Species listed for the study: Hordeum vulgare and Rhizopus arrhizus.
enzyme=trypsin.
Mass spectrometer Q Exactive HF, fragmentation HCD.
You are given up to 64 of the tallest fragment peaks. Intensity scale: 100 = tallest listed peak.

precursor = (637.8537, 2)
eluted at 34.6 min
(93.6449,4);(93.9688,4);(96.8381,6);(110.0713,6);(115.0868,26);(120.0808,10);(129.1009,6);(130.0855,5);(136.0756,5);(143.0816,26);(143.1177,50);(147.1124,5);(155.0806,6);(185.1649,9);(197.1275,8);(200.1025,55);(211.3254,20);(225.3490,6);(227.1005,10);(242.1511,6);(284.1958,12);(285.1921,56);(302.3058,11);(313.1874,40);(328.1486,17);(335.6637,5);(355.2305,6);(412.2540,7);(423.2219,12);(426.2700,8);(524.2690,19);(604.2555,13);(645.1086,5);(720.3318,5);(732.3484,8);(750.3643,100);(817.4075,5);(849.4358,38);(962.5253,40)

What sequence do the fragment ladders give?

The precursor appears at m/z 637.8537 with charge 2+; its neutral mass is 1273.693 Da.

The y series goes from the C-terminus, and its starting value is water plus a proton (19.018):
y1 147.1124: +128.0946 = K
y3 423.2219: +276.1095 = maybe E + F; order not shown
y4 524.2690: +101.0471 = T
y6 750.3643: +226.0953 = maybe E + P; order not shown
y7 849.4358: +99.0715 = V
y8 962.5253: +113.0895 = L/I
MH+ - last y ion: 312.17 = a stretch that the mass alone does not identify

The b series is read from the N-terminus and starts from a proton (1.007):
b2 143.0816: +142.0743 = a gap consistent with A + A
b3 200.1025: +57.0209 = G
b4 313.1874: +113.0849 = L/I
b5 426.2700: +113.0826 = L/I

Reading, N- to C-terminus: {142.0743}GLLV{226.0953}T{276.1095}K (unresolved stretches are given as masses). Each L may be isoleucine.

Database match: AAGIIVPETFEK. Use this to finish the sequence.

- AA: calculated 142.074, observed 142.0743
- PE: calculated 226.095, observed 226.0953
- FE: calculated 276.111, observed 276.1095
Peptide mass: 1273.692 Da (calculated).

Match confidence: 99%
Peak annotations: 115.0868 = a2 | 120.0808 = imm F | 129.1009 = y1-H2O | 130.0855 = y1-NH3 | 143.0816 = b2 | 147.1124 = y1 | 197.1275 = internal-VP | 200.1025 = b3 | 227.1005 = internal-PE | 242.1511 = internal-AGI | 284.1958 = internal-GII | 285.1921 = a4 | 313.1874 = b4 | 328.1486 = internal-PET | 355.2305 = internal-AGII | 423.2219 = y3 | 426.2700 = b5 | 524.2690 = y4 | 604.2555 = internal-PETFE | 732.3484 = y6-H2O | 750.3643 = y6 | 849.4358 = y7 | 962.5253 = y8